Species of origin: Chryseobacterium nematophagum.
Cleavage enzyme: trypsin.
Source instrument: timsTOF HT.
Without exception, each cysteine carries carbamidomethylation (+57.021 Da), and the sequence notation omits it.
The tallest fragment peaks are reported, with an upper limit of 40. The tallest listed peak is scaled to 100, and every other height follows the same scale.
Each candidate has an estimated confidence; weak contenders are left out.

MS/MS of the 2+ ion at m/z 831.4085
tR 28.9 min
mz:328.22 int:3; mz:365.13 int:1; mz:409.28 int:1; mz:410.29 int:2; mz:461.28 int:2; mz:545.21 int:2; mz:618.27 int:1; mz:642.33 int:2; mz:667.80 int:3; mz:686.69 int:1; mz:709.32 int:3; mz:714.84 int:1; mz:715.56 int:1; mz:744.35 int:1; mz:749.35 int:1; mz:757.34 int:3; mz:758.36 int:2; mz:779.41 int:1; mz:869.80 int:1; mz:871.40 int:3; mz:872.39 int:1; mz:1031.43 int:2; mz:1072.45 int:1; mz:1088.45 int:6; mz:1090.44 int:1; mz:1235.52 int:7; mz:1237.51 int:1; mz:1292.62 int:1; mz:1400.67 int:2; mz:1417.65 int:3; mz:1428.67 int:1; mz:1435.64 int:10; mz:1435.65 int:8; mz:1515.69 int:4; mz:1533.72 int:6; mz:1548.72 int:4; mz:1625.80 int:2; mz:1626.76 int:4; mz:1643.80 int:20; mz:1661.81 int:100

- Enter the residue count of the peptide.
  15 residues in total.

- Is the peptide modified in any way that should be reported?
  No, nothing to report.

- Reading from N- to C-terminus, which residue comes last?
  Lysine [K].

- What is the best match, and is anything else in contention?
  - LITVFGCGGDRDHSK - 99%

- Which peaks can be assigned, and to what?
  328.22: b3, 409.28: b4-H2O, 461.28: int(ITVF), 618.27: y11^2+, 642.33: y5, 667.80: y12^2+, 709.32: y13-H2O^2+, 714.84: b13^2+, 749.35: b14-H2O^2+, 758.36: b14^2+, 871.40: y8, 1031.43: y9, 1088.45: y10, 1235.52: y11, 1400.67: a13, 1417.65: y13-H2O, 1428.67: b13, 1435.64: y13, 1515.69: b14, 1548.72: y14, 1661.81: precursor